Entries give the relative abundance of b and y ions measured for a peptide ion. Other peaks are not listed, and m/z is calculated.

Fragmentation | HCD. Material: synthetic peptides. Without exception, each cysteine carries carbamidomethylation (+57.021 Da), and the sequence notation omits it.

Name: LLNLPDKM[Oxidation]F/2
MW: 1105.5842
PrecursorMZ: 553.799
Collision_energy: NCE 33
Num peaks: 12
166.086 7 y(1)
227.175 42 b(2)
313.122 11 y(2)
327.152 4 y(5)++
341.218 51 b(3)
441.217 17 y(3)
556.244 6 y(4)
653.296 100 y(5)
766.380 14 y(6)
880.423 18 y(7)
941.512 1 b(8)
993.507 4 y(8)

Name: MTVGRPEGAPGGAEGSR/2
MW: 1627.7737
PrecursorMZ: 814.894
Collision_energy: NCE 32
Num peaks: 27
175.119 23 y(1)
233.095 12 b(2)
319.172 46 y(3)
389.185 4 b(4)
527.261 3 b(11)++
542.755 11 y(12)++
545.286 46 b(5)
576.274 3 y(6)
591.290 3 b(13)++
620.805 5 y(13)++
633.295 3 y(7)
698.850 7 y(15)++
730.348 31 y(8)
749.374 3 y(16)++
771.382 32 b(7)
801.385 7 y(9)
828.403 4 b(8)
858.406 41 y(10)
899.440 32 b(9)
987.449 4 y(11)
1053.515 4 b(11)
1084.502 100 y(12)
1110.536 4 b(12)
1181.573 6 b(13)
1310.616 31 b(14)
1367.637 5 b(15)
1454.669 10 b(16)

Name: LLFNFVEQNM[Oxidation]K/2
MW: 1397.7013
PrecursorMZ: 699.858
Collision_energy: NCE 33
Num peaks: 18
147.113 13 y(1)
227.175 100 b(2)
294.148 13 y(2)
374.244 9 b(3)
408.191 34 y(3)
456.218 4 y(7)++
488.287 8 b(4)
513.240 3 y(8)++
536.250 26 y(4)
586.774 5 y(9)++
635.355 9 b(5)
643.316 2 y(10)++
665.292 75 y(5)
764.361 68 y(6)
911.429 45 y(7)
1025.472 44 y(8)
1172.541 46 y(9)
1285.625 4 y(10)

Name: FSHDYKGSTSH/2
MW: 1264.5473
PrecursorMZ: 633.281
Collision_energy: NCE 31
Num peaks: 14
156.077 88 y(1)
243.109 22 y(2)
344.156 5 y(3)
372.167 20 b(3)
447.701 6 y(8)++
487.194 25 b(4)
488.210 30 y(5)
516.231 100 y(9)++
559.747 40 y(10)++
616.305 26 y(6)
650.257 14 b(5)
779.368 26 y(7)
894.395 40 y(8)
1110.485 12 b(10)

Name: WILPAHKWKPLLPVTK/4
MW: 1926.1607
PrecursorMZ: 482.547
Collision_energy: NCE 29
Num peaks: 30
147.113 20 y(1)
222.644 20 y(4)++
248.160 22 y(2)
300.171 10 b(2)
347.229 5 y(3)
359.705 1 b(6)++
384.255 37 y(7)++
444.282 72 y(4)
448.302 2 y(8)++
449.615 6 y(11)+++
495.303 2 b(12)+++
505.645 100 y(13)+++
541.342 6 y(9)++
543.340 67 y(14)+++
557.366 16 y(5)
581.034 16 y(15)+++
594.359 8 b(15)+++
605.390 11 y(10)++
629.366 2 b(10)++
670.450 7 y(6)
673.919 9 y(11)++
685.908 2 b(11)++
709.438 12 y(12)++
718.404 3 b(6)
742.450 2 b(12)++
757.964 85 y(13)++
767.503 36 y(7)
814.506 4 y(14)++
895.598 3 y(8)
1081.677 5 y(9)

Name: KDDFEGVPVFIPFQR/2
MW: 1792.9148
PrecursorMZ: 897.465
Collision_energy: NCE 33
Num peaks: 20
175.119 9 y(1)
244.129 10 b(2)
303.178 1 y(2)
359.156 11 b(3)
450.246 2 y(3)
506.225 4 b(4)
547.299 38 y(4)
635.267 8 b(5)
660.383 6 y(5)
692.289 6 b(6)
791.357 26 b(7)
807.451 8 y(6)
906.520 3 y(7)
1003.572 100 y(8)
1102.641 3 y(9)
1134.547 1 b(10)
1159.662 15 y(10)
1247.631 2 b(11)
1288.705 5 y(11)
1435.773 2 y(12)